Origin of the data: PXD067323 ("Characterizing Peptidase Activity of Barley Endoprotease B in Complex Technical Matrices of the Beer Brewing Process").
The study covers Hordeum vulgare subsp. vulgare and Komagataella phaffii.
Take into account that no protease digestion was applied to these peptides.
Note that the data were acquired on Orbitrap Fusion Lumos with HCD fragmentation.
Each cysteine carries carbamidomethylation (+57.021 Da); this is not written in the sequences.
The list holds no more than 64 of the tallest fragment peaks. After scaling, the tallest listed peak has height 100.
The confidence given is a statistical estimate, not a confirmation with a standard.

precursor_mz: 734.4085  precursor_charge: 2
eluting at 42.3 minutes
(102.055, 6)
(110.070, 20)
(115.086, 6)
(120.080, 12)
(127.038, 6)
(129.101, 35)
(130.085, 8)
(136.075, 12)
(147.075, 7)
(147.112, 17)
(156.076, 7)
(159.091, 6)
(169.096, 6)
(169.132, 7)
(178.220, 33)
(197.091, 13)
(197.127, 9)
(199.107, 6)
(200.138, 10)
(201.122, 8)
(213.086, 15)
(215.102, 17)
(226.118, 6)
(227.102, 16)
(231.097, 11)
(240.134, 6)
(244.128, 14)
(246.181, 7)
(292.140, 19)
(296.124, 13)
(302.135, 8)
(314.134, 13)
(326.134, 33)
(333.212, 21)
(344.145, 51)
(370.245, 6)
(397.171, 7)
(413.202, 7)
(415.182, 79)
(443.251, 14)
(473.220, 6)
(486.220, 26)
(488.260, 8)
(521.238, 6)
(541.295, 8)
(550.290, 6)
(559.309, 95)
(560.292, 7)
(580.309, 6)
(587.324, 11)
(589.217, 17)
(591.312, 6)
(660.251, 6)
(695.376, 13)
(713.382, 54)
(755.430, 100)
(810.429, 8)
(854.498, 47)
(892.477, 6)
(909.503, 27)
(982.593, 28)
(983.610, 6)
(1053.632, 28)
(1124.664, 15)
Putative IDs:
1. [+42.0106]-ATEAAKVPVPESVK	0.99
Precursor error: +3.0 ppm
Matched intensity: 76%
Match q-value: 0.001
Organism: Hordeum vulgare
Fragment annotation:
- y7, 755.430
- y5, 559.309
- b4, 415.182
- b7, 713.382
- b3, 344.145
- y8, 854.498
- y1-H2O, 129.101
- b3-H2O, 326.134
- y10, 1053.632
- y9, 982.593
- b9, 909.503
- b5, 486.220
- y3, 333.212
- y1, 147.112
- b2, 215.102
- int PE, 227.102
- int TE-H2O, 213.086
- y11, 1124.664
- int PES-H2O, 296.124
- b2-H2O, 197.091
- b7-H2O, 695.376
- int PES, 314.134
- int TE, 231.097
- int AK, 200.138
- int VP, 197.127
- b8, 810.429
- y5-H2O, 541.295
- y1-NH3, 130.085
- int TEA, 302.135
- int VP-CO, 169.132
- int VPES, 413.202
- y2, 246.181
- b4-H2O, 397.171
- int PE-CO, 199.107
- b9-NH3, 892.477
- imm(E), 102.055
- int AAKV, 370.245